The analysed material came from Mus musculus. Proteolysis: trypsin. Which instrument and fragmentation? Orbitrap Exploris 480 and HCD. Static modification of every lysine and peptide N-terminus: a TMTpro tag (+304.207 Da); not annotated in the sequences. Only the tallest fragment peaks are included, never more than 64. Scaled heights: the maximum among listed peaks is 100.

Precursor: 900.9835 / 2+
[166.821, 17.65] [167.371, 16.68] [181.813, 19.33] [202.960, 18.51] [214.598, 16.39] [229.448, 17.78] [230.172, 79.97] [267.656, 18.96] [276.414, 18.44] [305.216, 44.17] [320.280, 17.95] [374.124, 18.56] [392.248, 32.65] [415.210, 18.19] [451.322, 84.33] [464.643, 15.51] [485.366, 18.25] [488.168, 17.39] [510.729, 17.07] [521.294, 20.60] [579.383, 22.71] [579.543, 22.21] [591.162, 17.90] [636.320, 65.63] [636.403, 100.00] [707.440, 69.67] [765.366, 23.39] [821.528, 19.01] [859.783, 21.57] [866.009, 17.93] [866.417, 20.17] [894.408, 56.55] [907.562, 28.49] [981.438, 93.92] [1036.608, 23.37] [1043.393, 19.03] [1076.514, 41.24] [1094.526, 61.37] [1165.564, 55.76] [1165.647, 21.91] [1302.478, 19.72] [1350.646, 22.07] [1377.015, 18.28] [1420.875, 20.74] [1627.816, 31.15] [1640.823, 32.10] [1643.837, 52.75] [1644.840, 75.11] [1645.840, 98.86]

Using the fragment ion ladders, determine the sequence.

In neutral form, the 2+ precursor at m/z 900.9835 has a mass of 1799.952 Da.

y ions: C-terminus first, starting mass water plus a proton (19.018):
y1 451.322: +432.304 = K(+304.21)
y2 579.383: +128.061 = Q
y3 636.403: +57.020 = G
y4 707.440: +71.037 = A
y6 907.562: +200.122 = a gap that may be L/I + S, or T + V (this step gives no order)
y7 1036.608: +129.046 = E
y8 1165.647: +129.039 = E
Final y -> MH+: 635.31 = a gap of unknown composition

b ladder, read from the N-terminal end, beginning with a proton (1.007):
b1 392.248: +391.241 = S with the terminal +304.21
b2 521.294: +129.046 = E
b3 636.320: +115.026 = D
b4 765.366: +129.046 = E
b5 894.408: +129.042 = E
b6 981.438: +87.030 = S
b7 1094.526: +113.088 = L/I
b8 1165.564: +71.038 = A
b10 1350.646: +185.082 = a gap that may be A + N, or G + Q (this step gives no order)
The gap from the last b ion to the whole peptide (MH+, less water) is 432.30, which corresponds to K(+304.21)

Spectrum assigned to SEDEESLAGQK (calc. 1799.940 Da). The mass differences alone cannot distinguish L from I.

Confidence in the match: 99%
Peak annotations: 305.216 whole tag | 374.124 internal EDE | 392.248 b1 | 451.322 y1 | 521.294 b2 | 579.383 y2 | 636.320 b3 | 636.403 y3 | 707.440 y4 | 765.366 b4 | 866.417 a5 | 894.408 b5 | 907.562 y6 | 981.438 b6 | 1036.608 y7 | 1076.514 b7-H2O | 1094.526 b7 | 1165.564 b8 | 1165.647 y8 | 1350.646 b10